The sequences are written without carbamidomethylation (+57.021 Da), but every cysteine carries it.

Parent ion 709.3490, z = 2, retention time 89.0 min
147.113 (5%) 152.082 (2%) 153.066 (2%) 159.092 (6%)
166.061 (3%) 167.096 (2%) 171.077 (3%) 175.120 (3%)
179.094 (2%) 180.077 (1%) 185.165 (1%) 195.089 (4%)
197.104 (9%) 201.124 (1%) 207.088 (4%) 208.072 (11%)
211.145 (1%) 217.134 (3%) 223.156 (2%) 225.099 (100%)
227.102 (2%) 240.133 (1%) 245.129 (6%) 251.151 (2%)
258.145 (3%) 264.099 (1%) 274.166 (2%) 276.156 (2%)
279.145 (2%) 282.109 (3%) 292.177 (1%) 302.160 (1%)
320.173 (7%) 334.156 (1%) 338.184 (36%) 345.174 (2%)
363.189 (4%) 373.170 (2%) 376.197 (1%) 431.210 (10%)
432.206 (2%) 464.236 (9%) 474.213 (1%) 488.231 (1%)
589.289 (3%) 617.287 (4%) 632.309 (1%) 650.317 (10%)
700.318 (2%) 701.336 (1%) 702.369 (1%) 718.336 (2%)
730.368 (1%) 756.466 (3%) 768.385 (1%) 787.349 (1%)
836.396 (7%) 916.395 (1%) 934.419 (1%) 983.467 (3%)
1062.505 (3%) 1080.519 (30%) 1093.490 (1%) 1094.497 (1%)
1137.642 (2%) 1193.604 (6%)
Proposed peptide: SHLPFWWTSEK 99%
Formula: C69H92N16O17 | Matched intensity: 79% | Bond coverage: 9 of 10 | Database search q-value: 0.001 | Observed mass: 1416.683 Da
Annotated peaks:
b(2): 225.099
b(3): 338.184
y(8): 1080.519
int PFW: 431.210
y(5): 650.317
y(4): 464.236
a(2): 197.104
y(6): 836.396
b(3)-H2O: 320.173
y(9): 1193.604
int PF: 245.129
imm. W: 159.092
y(1): 147.113
y(3): 363.189
b(2)-H2O: 207.088
int PFWW: 617.287
int PF-CO: 217.134
y(7): 983.467
y(8)-H2O: 1062.505
y(2)-H2O: 258.145
int HL: 251.151
int HL-CO: 223.156
int PFWWT: 718.336
y(2): 276.156
int WW: 373.170
y(3)-H2O: 345.174
y(5)-H2O: 632.309
int FW: 334.156
int WWT: 474.213
b(6): 768.385
int LP: 211.145

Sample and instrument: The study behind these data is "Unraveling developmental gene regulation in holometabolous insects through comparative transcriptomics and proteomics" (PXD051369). Organism of origin: Bombyx mori. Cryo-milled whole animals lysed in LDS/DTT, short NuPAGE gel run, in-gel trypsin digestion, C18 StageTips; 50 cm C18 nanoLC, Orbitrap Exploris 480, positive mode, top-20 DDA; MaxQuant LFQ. Digestion: trypsin. MS instrument: Orbitrap Exploris 480 | fragmentation: HCD.